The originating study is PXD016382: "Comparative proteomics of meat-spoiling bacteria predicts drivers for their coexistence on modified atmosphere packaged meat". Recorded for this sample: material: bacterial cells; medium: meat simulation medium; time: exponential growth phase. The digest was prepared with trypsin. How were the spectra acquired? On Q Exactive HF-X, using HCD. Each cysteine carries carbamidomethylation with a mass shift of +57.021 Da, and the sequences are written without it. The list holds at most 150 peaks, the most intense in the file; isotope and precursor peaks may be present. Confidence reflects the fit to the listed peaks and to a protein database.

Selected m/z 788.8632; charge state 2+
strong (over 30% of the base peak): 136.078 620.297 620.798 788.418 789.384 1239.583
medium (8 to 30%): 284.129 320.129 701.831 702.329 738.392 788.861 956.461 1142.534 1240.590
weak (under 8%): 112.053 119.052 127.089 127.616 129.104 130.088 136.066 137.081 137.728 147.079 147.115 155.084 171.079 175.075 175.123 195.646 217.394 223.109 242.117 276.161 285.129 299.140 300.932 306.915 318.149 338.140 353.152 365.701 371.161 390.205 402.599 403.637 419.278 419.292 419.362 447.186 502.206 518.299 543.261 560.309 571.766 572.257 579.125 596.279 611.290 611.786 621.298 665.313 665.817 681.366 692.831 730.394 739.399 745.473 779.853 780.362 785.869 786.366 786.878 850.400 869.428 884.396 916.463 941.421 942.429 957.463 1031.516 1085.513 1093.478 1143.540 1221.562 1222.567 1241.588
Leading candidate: SSYPGESMGYKNEK [0.99]
Modifications: none
Elemental formula: C67H101N17O25S
Calculated monoisotopic mass: 1575.6875 Da
Error: +15.4 ppm
Explained intensity: 74%
Cleavages seen: 12 of 13
Residues the ladder does not order: none
Explained peaks: 127.09 -> internal PG-CO, 129.10 -> y1-H2O+, 130.09 -> y1-NH3+, 136.08 -> Y immonium, 137.08 -> Y immonium isotope, 147.08 -> a2+, 147.12 -> y1+, 155.08 -> internal PG, 175.08 -> b2+, 276.16 -> y2+, 284.13 -> internal PGE, 285.13 -> internal PGE isotope, 318.15 -> internal YPG, 320.13 -> b3-H2O+, 338.14 -> b3+, 371.16 -> internal PGES, 390.21 -> y3+, 502.21 -> internal PGESM, 518.30 -> y4+, 543.26 -> y9++, 571.77 -> y10++, 611.29 -> y11-H2O++, 620.30 -> y11++, 620.80 -> y11++ isotope, 621.30 -> y11++ 2nd isotope, 681.37 -> y5+, 692.83 -> y12-H2O++, 701.83 -> y12++, 702.33 -> y12++ isotope, 738.39 -> y6+, 739.40 -> y6+ isotope, 779.85 -> p-H2O++, 788.86 -> p++, 869.43 -> y7+, 956.46 -> y8+, 957.46 -> y8+ isotope, 1085.51 -> y9+, 1142.53 -> y10+, 1143.54 -> y10+ isotope, 1221.56 -> y11-H2O+, 1222.57 -> y11-H2O+ isotope, 1239.58 -> y11+, 1240.59 -> y11+ isotope, 1241.59 -> y11+ 2nd isotope